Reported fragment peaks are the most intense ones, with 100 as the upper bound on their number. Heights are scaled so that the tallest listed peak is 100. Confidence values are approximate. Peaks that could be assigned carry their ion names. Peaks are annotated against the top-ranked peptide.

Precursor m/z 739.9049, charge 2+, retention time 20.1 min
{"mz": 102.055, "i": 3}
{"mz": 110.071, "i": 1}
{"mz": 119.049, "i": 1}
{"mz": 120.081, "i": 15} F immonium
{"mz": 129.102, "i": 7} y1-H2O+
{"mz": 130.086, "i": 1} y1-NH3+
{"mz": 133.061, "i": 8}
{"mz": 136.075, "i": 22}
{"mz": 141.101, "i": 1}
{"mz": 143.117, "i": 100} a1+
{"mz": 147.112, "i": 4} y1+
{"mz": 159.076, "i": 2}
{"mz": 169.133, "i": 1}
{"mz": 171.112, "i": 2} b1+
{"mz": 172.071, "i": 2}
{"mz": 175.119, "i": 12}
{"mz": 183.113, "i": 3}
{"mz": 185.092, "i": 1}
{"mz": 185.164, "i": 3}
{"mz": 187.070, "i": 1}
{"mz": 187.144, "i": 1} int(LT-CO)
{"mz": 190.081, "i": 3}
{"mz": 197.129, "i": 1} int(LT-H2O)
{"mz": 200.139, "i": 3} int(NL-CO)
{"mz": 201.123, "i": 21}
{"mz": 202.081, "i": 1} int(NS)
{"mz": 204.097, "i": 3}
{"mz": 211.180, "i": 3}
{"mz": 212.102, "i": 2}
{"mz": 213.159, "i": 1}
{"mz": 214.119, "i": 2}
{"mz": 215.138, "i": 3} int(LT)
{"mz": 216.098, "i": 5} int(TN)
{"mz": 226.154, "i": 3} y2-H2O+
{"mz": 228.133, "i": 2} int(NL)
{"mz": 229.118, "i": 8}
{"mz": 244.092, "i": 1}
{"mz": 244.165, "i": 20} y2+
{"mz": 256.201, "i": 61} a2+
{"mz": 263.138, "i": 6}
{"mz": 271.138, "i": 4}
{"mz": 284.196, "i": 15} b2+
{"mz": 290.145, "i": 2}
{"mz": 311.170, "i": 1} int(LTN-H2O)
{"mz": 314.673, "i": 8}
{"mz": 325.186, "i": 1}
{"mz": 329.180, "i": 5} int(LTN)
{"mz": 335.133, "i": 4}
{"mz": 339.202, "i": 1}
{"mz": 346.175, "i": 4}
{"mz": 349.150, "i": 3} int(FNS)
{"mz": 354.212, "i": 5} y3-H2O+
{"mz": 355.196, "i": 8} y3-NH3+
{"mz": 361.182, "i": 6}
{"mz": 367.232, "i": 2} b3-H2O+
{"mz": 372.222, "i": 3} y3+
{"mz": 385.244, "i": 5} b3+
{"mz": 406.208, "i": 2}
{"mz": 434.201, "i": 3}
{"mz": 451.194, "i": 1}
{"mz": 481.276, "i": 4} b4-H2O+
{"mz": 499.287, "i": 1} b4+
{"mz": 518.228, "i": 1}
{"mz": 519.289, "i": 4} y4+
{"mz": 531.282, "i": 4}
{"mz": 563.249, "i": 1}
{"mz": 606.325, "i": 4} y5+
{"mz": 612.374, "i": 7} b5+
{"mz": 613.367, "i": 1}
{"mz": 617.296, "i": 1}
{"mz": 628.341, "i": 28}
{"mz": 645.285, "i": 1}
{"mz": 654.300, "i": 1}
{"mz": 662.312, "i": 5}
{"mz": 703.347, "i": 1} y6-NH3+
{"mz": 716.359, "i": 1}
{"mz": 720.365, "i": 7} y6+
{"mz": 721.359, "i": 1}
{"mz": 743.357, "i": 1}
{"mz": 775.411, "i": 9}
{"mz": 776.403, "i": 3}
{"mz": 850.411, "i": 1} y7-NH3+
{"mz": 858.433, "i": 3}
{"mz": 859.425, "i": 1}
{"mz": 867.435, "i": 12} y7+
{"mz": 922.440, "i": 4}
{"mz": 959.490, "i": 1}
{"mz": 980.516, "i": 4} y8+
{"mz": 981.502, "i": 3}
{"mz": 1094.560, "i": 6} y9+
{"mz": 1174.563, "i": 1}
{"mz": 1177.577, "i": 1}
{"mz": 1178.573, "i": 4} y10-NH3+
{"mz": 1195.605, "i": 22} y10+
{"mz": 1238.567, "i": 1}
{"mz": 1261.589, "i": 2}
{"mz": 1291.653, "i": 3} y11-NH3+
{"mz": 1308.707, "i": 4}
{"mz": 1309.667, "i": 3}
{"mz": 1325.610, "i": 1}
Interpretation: (cam)-ILTNLFNSFQPK [fairly confident]
Calculated monoisotopic mass: 1477.7929 Da
Error: +1.6 ppm
Intensity explained: 60%
From protein: Eukaryotic translation initiation factor 3 subunit M (eif3m, Q54KZ8)
Residues: 117-128
Order not fixed by the main ion series: none

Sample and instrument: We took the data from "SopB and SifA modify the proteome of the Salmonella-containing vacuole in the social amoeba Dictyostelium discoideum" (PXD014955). Species in the dataset: Dictyostelium discoideum and Salmonella enterica subsp. enterica serovar Typhimurium str. 14028S. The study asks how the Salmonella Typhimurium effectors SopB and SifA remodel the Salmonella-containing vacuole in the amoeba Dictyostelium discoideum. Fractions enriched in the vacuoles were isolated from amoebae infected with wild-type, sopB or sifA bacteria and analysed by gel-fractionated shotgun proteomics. Sample details: fraction: gel slice 6. enzyme=trypsin. Run on Q Exactive, fragmented with HCD.